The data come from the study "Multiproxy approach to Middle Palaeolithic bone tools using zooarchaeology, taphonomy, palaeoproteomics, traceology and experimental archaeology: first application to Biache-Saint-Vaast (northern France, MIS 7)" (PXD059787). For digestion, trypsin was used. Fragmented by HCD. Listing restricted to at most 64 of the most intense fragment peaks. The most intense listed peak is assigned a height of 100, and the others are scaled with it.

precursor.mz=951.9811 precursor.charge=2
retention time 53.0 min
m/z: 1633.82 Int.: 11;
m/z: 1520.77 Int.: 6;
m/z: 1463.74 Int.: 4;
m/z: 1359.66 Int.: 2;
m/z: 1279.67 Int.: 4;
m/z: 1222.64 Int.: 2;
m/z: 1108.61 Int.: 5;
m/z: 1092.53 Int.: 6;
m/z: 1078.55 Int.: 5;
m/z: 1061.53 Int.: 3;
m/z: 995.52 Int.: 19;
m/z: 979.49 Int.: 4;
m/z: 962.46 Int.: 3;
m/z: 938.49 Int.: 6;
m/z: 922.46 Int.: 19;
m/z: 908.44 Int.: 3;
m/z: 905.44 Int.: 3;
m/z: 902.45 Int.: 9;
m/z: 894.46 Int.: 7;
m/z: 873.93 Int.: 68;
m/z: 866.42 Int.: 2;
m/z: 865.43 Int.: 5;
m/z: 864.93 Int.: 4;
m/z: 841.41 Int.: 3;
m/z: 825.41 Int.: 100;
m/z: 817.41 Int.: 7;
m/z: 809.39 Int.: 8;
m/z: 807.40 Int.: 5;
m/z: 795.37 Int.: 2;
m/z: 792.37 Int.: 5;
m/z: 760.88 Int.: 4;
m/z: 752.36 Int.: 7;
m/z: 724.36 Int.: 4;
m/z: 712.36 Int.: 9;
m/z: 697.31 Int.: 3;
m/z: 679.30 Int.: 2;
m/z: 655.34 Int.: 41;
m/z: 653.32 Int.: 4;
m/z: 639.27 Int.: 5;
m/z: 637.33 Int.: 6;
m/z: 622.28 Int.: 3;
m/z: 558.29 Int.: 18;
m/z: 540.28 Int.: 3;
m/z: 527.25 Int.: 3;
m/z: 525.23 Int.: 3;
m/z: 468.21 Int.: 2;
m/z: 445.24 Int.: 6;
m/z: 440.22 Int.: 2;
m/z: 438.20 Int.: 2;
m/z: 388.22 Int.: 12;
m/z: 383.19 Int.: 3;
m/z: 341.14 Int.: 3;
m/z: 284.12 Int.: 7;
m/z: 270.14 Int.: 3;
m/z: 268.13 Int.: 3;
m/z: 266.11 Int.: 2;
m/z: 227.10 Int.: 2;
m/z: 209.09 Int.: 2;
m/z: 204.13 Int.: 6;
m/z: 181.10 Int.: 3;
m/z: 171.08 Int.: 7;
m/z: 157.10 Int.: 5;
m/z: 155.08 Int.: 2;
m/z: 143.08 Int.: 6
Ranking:
  VGP(+15.99)P(+15.99)GPSGNIGLP(+15.99)GPP(+15.99)GPSGK, probable, 90%
Theoretical neutral mass: 1901.9483 Da; Precursor mass error: -0.3 ppm; Matched intensity: 81%; Precursor neutral mass: 1901.948 Da; Order not fixed by the main ion series: P6-S7, P18-S19, G20-K21
Assignments: 204.13 [y2], 388.22 [y4], 445.24 [y5], 558.29 [y6], 655.34 [y7], 712.36 [y8], 825.41 [y9], 938.49 [y10], 995.52 [y11], 1108.61 [y12], 1222.64 [y13], 1279.67 [y14], 1463.74 [y16], 1520.77 [y17], 760.88 [y17(2+)], 1633.82 [y18], 817.41 [y18(2+)], 873.93 [y19(2+)], 902.45 [y20(2+)], 157.10 [b2], 270.14 [b3], 383.19 [b4], 440.22 [b5], 795.37 [b9], 908.44 [b10], 1078.55 [b12], 540.28 [y6-H2O], 637.33 [y7-H2O], 807.40 [y9-H2O], 864.93 [y19-H2O(2+)], 865.43 [y19-NH3(2+)], 1061.53 [b12-NH3], 143.08 [GP(+15.99)-CO internal], 155.08 [GP internal], 171.08 [GP(+15.99) internal], 227.10 [P(+15.99)P(+15.99) internal], 268.13 [P(+15.99)GP internal], 284.12 [GP(+15.99)P(+15.99) internal], 341.14 [GP(+15.99)P(+15.99)G internal], 438.20 [P(+15.99)GPP(+15.99)G internal], 468.21 [P(+15.99)P(+15.99)GPS internal], 525.23 [P(+15.99)P(+15.99)GPSG internal]